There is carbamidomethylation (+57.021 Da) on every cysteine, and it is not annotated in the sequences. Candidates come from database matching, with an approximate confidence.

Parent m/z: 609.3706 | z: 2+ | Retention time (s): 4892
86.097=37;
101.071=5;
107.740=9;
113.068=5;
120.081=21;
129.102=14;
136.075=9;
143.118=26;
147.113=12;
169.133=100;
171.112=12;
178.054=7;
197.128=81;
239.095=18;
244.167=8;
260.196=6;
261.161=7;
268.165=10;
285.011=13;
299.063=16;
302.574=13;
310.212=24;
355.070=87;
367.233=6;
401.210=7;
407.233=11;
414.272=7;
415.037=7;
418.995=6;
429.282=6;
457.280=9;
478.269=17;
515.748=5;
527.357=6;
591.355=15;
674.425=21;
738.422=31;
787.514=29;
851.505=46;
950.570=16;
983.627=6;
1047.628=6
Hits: {"GLPVLFLAM(ox)IK": "99%"}
Modifications: oxidation on M9
Formula: C59H100N12O13S
Error: +1.1 ppm
Backbone bonds with an ion: 9 of 10
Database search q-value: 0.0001
Residues the ladder does not order: G1-L2
Fragment ions: 86.097 = Imm-L/I | 120.081 = Imm-F | 129.102 = y1-H2O | 143.118 = a2 | 147.113 = y1 | 171.112 = b2 | 260.196 = y2 | 268.165 = b3 | 310.212 = internal-LPV | 367.233 = b4 | 407.233 = y3 | 414.272 = y4-CH4SO | 457.280 = internal-PVLF | 478.269 = y4 | 527.357 = y5-CH4SO | 591.355 = y5 | 674.425 = y6-CH4SO | 738.422 = y6 | 851.505 = y7 | 950.570 = y8 | 983.627 = y9-CH4SO | 1047.628 = y9

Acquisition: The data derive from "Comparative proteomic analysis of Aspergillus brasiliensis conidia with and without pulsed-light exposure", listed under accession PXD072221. Sample source (organism): Aspergillus brasiliensis CBS 101740. Conditions of this sample: strain: CBS 101740; material: conidia; treatment: untreated control; dose: 0 J/cm2. The peptides come from proteins digested with trypsin. Data were collected on Q Exactive HF.